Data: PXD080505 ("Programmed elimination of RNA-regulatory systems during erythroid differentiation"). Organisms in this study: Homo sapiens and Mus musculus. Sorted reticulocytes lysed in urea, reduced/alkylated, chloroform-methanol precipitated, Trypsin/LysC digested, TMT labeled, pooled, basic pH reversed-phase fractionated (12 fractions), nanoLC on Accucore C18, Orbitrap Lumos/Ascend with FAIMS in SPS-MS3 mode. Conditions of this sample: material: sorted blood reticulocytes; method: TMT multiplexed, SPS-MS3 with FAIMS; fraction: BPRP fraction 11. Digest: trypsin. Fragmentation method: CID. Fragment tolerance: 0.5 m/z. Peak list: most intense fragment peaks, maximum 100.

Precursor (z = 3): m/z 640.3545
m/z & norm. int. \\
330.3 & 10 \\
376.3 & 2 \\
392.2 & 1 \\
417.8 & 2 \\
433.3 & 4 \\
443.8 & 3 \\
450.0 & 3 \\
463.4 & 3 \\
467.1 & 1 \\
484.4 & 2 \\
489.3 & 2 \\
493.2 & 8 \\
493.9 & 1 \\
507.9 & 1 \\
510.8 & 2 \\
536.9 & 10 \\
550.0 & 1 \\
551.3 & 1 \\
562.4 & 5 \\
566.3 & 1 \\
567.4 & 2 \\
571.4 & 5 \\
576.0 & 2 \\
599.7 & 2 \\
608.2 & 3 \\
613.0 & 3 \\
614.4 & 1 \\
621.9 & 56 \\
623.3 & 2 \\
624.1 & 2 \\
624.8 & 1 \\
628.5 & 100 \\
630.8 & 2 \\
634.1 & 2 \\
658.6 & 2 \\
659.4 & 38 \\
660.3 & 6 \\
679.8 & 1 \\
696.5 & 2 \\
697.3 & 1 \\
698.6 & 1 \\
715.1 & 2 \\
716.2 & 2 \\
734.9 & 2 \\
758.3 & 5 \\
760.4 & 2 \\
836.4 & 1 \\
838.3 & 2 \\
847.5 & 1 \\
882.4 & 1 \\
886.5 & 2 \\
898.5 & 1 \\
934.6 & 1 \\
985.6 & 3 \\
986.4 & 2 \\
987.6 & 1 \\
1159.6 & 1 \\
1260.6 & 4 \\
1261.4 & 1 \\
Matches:
- (tmt)-NDNTLVVSSTPEGK(tmt) (confident, 99%)
Mods: a TMT 6/10/11-plex tag on the N-terminus and a TMT 6/10/11-plex tag on K14
Elemental formula: C76[13C]8H141N19[15N]2O29
Mass error: +0.2 ppm
Backbone bonds with an ion: 7 of 13
From protein: E3 ubiquitin-protein ligase RNF213 (Rnf213, E9Q555)
Protein positions: 37-50
Species: Mus musculus
Observed mass: 1918.042 Da
Matched peaks: 330.3 y4++, 376.3 y1, 433.3 y2, 536.9 b8++, 562.4 y3, 571.4 b9-H2O++, 621.9 b10-H2O++, 630.8 b10++, 659.4 y4, 660.3 y4 isotope, 760.4 y5, 934.6 y7, 985.6 b7, 1260.6 b10, 1261.4 b10 isotope